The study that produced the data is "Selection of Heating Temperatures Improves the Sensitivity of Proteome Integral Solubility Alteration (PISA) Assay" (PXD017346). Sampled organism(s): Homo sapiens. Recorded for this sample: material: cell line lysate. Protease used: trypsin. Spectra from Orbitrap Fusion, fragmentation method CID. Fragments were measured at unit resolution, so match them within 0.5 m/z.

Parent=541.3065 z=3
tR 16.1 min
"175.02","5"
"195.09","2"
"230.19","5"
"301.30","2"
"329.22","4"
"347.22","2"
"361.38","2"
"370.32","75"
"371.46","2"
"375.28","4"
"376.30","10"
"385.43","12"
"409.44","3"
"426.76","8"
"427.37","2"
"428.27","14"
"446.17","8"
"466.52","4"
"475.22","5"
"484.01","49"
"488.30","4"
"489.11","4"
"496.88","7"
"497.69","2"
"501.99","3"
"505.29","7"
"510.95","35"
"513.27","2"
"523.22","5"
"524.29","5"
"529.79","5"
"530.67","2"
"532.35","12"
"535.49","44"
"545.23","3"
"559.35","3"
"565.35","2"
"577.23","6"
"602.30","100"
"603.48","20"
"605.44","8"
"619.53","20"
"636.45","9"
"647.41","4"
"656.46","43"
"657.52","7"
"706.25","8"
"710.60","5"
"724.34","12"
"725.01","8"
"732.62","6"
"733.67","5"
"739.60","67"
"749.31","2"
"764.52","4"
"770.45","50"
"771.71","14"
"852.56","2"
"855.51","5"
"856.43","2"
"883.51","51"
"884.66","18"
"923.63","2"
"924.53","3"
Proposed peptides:
1) [TMT6plex]-VVLDNIHGC[Carbamidomethyl]PLR (0.99)
Formula: C68[13C]4H121N20[15N]O19S | Calculated mass: 1620.8973 Da | Intensity explained: 68% | Cleavages seen: 9 of 11
Peaks accounted for: 175.02 y_1; 301.30 a_1; 329.22 b_1; 370.32 y_6++; 426.76 y_7++; 428.27 b_2; 484.01 y_8++; 510.95 b_7++; 532.35 y_9-H2O++; 535.49 parent-H2O+++; 545.23 y_4; 602.30 y_5; 603.48 y_5 M+1; 619.53 b_9++; 647.41 y_11++; 656.46 b_4; 657.52 b_4 M+1; 724.34 b_11++; 770.45 b_5; 852.56 y_7; 883.51 b_6; 884.66 b_6 M+1